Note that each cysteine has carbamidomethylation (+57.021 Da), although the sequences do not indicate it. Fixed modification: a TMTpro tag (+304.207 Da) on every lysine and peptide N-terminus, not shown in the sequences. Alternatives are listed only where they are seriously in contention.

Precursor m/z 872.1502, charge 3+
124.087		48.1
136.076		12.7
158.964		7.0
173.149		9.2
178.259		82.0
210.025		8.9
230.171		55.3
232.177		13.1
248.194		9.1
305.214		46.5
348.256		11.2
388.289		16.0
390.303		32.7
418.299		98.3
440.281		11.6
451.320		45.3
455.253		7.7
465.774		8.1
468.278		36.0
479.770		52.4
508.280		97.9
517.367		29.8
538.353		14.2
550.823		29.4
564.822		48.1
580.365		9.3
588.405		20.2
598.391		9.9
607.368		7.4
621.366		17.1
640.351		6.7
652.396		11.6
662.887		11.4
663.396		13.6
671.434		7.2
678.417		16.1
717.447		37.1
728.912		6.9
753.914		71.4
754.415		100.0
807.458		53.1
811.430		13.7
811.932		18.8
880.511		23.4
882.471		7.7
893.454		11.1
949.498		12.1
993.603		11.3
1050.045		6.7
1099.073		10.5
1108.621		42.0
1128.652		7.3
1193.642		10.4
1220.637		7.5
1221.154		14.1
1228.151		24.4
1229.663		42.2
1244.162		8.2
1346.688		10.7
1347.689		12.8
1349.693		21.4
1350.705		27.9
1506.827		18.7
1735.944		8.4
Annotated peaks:
451.320  y1 +K
538.353  y2 +S
652.396  y3 +N
640.351  y8++
1506.827  y11 +GAV
753.914  y11++
811.430  y12++ +N[+0.9840]
949.498  y14++ +YL
1099.073  y17++ +VAE
418.299  b1 +I
517.367  b2 +V
588.405  b3 +A
717.447  b4 +E
880.511  b5 +Y
993.603  b6 +L
1108.621  b7 +N[+0.9840]
390.303  a1
136.076  Imm-Y
305.214  intact tag
754.415  y11++ iso1
811.932  y12++ iso1
Peptide: IVAEYLN[+0.9840]GAVREENVNSK (near certain, 99%)
Elemental formula: C102[13C]14H190N26[15N]4O37
Calculated monoisotopic mass: 2613.4259 Da
Precursor mass error: +1.1 ppm
Matched intensity: 42%
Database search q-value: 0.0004
Protein: Large ribosomal subunit protein mL43 (Mrpl43, Q99N89)
Position in protein: 75-92
Order taken from the database: G8-V10, R11-V15

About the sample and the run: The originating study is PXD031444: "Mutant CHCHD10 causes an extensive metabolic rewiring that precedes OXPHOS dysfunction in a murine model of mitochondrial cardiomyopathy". The sample was prepared from Mus musculus. Conditions of this sample: material: heart. Proteins were proteolysed with trypsin. Measured on Orbitrap Fusion Lumos (HCD).